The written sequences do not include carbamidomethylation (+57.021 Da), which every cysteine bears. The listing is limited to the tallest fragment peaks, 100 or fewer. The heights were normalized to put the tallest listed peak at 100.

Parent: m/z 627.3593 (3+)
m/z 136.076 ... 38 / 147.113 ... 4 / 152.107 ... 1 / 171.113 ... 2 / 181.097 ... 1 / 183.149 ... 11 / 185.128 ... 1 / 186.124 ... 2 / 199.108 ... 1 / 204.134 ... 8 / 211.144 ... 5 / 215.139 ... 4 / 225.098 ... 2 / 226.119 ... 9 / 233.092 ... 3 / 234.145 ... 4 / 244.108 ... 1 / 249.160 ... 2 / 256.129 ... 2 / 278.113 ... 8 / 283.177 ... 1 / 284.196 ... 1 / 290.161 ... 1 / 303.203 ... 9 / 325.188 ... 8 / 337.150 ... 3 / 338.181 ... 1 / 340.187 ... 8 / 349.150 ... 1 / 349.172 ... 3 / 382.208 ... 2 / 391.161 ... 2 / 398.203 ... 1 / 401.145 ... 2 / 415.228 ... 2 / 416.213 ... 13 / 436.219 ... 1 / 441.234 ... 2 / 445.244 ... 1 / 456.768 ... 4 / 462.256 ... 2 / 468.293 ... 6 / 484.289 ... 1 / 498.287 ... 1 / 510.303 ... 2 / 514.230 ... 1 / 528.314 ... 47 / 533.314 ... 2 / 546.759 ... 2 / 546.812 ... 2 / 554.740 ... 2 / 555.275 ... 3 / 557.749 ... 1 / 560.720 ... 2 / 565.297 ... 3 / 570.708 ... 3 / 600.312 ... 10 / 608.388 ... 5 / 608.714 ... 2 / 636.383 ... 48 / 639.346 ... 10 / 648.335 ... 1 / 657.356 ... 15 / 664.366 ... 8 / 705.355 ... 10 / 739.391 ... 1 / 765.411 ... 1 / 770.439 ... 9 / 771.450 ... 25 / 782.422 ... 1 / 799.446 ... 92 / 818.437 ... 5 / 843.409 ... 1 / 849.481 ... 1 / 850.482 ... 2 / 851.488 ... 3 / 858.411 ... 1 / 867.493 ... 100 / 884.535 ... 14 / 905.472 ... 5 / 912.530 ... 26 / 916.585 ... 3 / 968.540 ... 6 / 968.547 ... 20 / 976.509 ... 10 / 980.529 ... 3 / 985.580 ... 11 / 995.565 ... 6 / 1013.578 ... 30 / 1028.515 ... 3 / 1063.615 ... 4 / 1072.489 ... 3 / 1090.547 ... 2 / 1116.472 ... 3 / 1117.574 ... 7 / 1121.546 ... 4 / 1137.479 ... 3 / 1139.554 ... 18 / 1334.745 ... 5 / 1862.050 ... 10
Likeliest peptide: RPTLPAYLTPIEPQVGK
Assignment confidence: very high, 99%
Modifications: none
Elemental formula: C87H142N22O24
Calculated mass: 1879.0567 Da
Error: -0.4 ppm
Intensity explained: 74%
Backbone bonds with an ion: 12 of 16
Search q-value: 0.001
Protein: Ammonia monooxygenase subunit A (amoA, A0A2I7UGI1)
Position in protein: 159-175
Organism: Candidatus Nitrosocaldus
Neutral mass: 1879.056 Da
Stretches of unproven order: R1-L4, P13-Q14
Annotation:
147.113 → y1
204.134 → y2
303.203 → y3
152.107 → y3++
528.314 → y5
657.356 → y6
770.439 → y7
867.493 → y8
968.540 → y9
468.293 → b4
283.177 → b5++
636.383 → b6
799.446 → b7
912.530 → b8
456.768 → b8++
1013.578 → b9
186.124 → y2-H2O
639.346 → y6-H2O
849.481 → y8-H2O
1063.615 → y10-H2O
338.181 → b3-NH3
782.422 → b7-NH3
995.565 → b9-H2O
498.287 → b9-H2O++
546.812 → b10-H2O++
1334.745 → b12-H2O
608.388 → a6
771.450 → a7
884.535 → a8
985.580 → a9
171.113 → int. PT-CO
181.097 → int. PT-H2O
183.149 → int. LP-CO
199.108 → int. PT
211.144 → int. LP
215.139 → int. TL
226.119 → int. PQ
325.188 → int. PQV
340.187 → int. PIE
382.208 → int. PQVG
441.234 → int. TPIE
445.244 → int. LPAY
565.297 → int. PIEPQ
664.366 → int. PIEPQV
136.076 → Imm-Y

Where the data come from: The sample was obtained from Candidatus Nitrosocaldus cavascurensis. The sample: material: cell membrane fraction; medium: freshwater medium with 1 mM ammonium chloride and 1 mM pyruvate; setting: bioreactor batch culture at 68 °C, pH 7.0; extract: n-dodecyl-beta-D-maltoside solubilized membrane proteins, blue-native PAGE gel bands. Proteins were subjected to digestion with trypsin. For these measurements the instrument was Q Exactive HF. Where isotope peaks gave a fragment's charge, it was converted to its singly charged m/z.